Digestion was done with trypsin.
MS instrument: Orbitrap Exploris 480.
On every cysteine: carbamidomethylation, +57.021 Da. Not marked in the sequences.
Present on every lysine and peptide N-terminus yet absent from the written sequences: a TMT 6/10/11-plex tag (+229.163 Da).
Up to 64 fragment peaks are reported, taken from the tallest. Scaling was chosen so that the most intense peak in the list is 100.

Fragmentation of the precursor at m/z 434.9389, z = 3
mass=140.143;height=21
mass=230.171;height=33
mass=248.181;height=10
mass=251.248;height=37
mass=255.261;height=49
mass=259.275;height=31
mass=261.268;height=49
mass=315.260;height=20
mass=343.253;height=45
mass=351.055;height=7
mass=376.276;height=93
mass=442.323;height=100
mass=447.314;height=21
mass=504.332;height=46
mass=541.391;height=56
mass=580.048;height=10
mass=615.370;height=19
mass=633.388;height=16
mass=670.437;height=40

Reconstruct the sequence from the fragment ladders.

The 3+ precursor at m/z 434.9389 corresponds to a neutral mass of 1301.795 Da.

y series, reading in from the C-terminus, initial value water plus a proton (19.018):
y1 376.276: +357.258 = K(+229.16)
y2 447.314: +71.038 = A
y3 504.332: +57.018 = G
y4 633.388: +129.056 = E
MH+ minus the last y ion: 669.41 = residues not identified by this step

b ions read from the N-terminal end; the starting point is a proton (1.007):
b1 343.253: +342.246 = L/I with the terminal +229.16
b2 442.323: +99.070 = V
b3 541.391: +99.068 = V
b4 670.437: +129.046 = E

Peptide: IVVEEGAK | calculated mass: 1301.796 Da. The masses do not tell L from I, so that choice is not read from the ladders.

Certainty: confident
Ions assigned: whole tag = 230.171 | a1 = 315.260 | b1 = 343.253 | y1 = 376.276 | b2 = 442.323 | y2 = 447.314 | y3 = 504.332 | b3 = 541.391 | y4-H2O = 615.370 | y4 = 633.388 | b4 = 670.437